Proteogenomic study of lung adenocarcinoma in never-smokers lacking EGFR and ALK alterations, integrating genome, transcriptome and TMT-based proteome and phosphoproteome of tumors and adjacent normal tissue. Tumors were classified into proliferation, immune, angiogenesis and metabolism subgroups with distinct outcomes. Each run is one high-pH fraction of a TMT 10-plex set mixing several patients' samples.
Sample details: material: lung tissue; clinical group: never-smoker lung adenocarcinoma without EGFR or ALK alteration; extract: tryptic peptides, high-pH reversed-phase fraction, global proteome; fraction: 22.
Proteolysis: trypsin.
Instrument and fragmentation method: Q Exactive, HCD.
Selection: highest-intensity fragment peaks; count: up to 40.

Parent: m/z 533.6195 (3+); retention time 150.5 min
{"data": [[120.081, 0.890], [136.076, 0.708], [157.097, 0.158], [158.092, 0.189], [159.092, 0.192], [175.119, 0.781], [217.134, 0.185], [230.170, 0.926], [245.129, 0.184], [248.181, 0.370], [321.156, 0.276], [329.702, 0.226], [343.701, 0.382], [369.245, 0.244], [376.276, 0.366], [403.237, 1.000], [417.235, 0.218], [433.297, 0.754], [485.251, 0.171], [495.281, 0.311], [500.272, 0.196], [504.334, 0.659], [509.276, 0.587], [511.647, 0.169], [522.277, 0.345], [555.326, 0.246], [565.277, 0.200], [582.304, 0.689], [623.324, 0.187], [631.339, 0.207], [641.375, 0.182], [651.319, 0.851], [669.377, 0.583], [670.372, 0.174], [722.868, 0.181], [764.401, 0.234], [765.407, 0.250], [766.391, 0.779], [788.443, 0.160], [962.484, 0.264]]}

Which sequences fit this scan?
(tmt)-RWNFPSPFYR - almost certain

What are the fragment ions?
120.08: F immonium
136.08: Y immonium
158.09: y1-NH3+
159.09: W immonium
175.12: y1+
217.13: internal FP-CO
230.17: intact tag
245.13: internal FP
321.16: y2-NH3+
343.70: b3++
417.24: b4++
485.25: y3+
500.27: b6-H2O++
509.28: b6++
555.33: b2-NH3+
565.28: y4-NH3+
582.30: y4+
631.34: b8++
766.39: y6+

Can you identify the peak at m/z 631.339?
At m/z 631.339 the ion is b8++, which denotes the first 8 residues (RWNFPSPF), charge 2+.

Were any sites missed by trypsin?
After R1; 1 in total.

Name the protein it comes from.
Tartrate-resistant acid phosphatase type 5 (ACP5, P13686), residues 129 to 138.

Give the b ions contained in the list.
b3, b4, b6 and b8.